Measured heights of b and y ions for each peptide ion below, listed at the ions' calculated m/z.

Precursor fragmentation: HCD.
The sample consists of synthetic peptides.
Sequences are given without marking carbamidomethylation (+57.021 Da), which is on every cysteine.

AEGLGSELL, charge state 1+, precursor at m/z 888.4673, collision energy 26
> 132.102:2 [y1]
> 201.087:7 [b2]
> 245.186:14 [y2]
> 258.108:27 [b3]
> 371.193:21 [b4]
> 374.229:5 [y3]
> 428.214:17 [b5]
> 461.261:6 [y4]
> 515.246:24 [b6]
> 518.282:18 [y5]
> 631.366:15 [y6]
> 644.289:98 [b7]
> 688.388:49 [y7]
> 757.373:100 [b8]
> 817.430:3 [y8]

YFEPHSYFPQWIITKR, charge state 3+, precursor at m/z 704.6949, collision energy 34
> 175.119:47 [y1]
> 303.214:7 [y2]
> 311.139:34 [b2]
> 315.719:5 [y5^2]
> 404.262:34 [y3]
> 408.758:7 [y6^2]
> 440.182:5 [b3]
> 517.346:100 [y4]
> 521.314:17 [y8^2]
> 594.848:4 [y9^2]
> 630.430:90 [y5]
> 674.293:6 [b5]
> 761.325:14 [b6]
> 788.425:9 [y12^2]
> 816.509:100 [y6]
> 836.952:14 [y13^2]
> 901.473:3 [y14^2]
> 924.389:19 [b7]
> 944.568:21 [y7]
> 1041.620:49 [y8]
> 1071.457:45 [b8]
> 1188.689:9 [y9]
> 1296.568:14 [b10]
> 1351.752:8 [y10]
> 1438.784:16 [y11]

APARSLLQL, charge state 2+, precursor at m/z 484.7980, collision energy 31
> 132.102:20 [y1]
> 169.097:5 [b2]
> 260.160:10 [y2]
> 298.679:8 [b6^2]
> 355.221:12 [b7^2]
> 396.235:4 [b4]
> 419.251:6 [b8^2]
> 449.279:2 [y8^2]
> 483.267:5 [b5]
> 596.352:51 [b6]
> 709.436:100 [b7]
> 729.462:3 [y6]
> 800.499:10 [y7]
> 837.494:28 [b8]
> 897.552:6 [y8]

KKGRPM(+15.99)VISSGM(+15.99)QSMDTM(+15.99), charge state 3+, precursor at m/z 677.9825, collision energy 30
> 129.102:24 [b2^2]
> 166.053:100 [y1]
> 257.197:4 [b2]
> 267.101:56 [y2]
> 357.708:2 [b6^2]
> 382.128:16 [y3]
> 407.242:3 [b7^2]
> 463.784:15 [b8^2]
> 470.320:3 [b4]
> 513.168:4 [y4]
> 550.816:4 [b10^2]
> 579.327:16 [b11^2]
> 600.200:2 [y5]
> 652.844:16 [b12^2]
> 716.874:18 [b13^2]
> 760.390:13 [b14^2]
> 813.476:3 [b7]
> 825.910:18 [b15^2]
> 883.423:29 [b16^2]
> 926.560:3 [b8]
> 933.947:17 [b17^2]
> 1157.646:2 [b11]

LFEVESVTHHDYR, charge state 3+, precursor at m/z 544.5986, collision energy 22
> 261.160:27 [b2]
> 338.182:12 [y2]
> 390.202:8 [b3]
> 414.691:1 [y6^2]
> 489.271:2 [b4]
> 507.741:5 [y8^2]
> 572.263:15 [y9^2]
> 590.268:1 [y4]
> 621.797:26 [y10^2]
> 647.807:4 [b11^2]
> 686.318:100 [y11^2]
> 759.852:22 [y12^2]

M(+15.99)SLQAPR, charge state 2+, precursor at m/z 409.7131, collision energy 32
> 175.119:30 [y1]
> 235.075:33 [b2]
> 272.172:38 [y2]
> 343.209:75 [y3]
> 348.159:18 [b3]
> 471.267:100 [y4]
> 584.352:69 [y5]
> 671.383:41 [y6]

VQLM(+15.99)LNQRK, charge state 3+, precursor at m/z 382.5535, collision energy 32
> 147.113:14 [y1]
> 152.111:2 [y2^2]
> 228.134:31 [b2]
> 273.161:7 [y4^2]
> 303.214:14 [y2]
> 329.703:20 [y5^2]
> 341.218:9 [b3]
> 403.221:36 [y6^2]
> 431.272:35 [y3]
> 459.763:26 [y7^2]
> 488.254:2 [b4]
> 523.792:4 [y8^2]
> 545.315:90 [y4]
> 658.399:100 [y5]
> 805.435:19 [y6]
> 918.519:2 [y7]

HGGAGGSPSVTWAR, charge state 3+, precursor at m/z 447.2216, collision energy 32
> 175.119:24 [y1]
> 195.088:15 [b2]
> 246.156:15 [y2]
> 252.109:8 [b3]
> 262.614:3 [b7^2]
> 267.145:2 [y4^2]
> 323.146:15 [b4]
> 380.168:12 [b5]
> 408.722:19 [y7^2]
> 432.235:35 [y3]
> 437.189:31 [b6]
> 524.221:71 [b7]
> 533.283:100 [y4]
> 632.352:50 [y5]
> 708.306:13 [b9]
> 719.383:68 [y6]
> 807.374:2 [b10]
> 816.436:20 [y7]
> 908.422:3 [b11]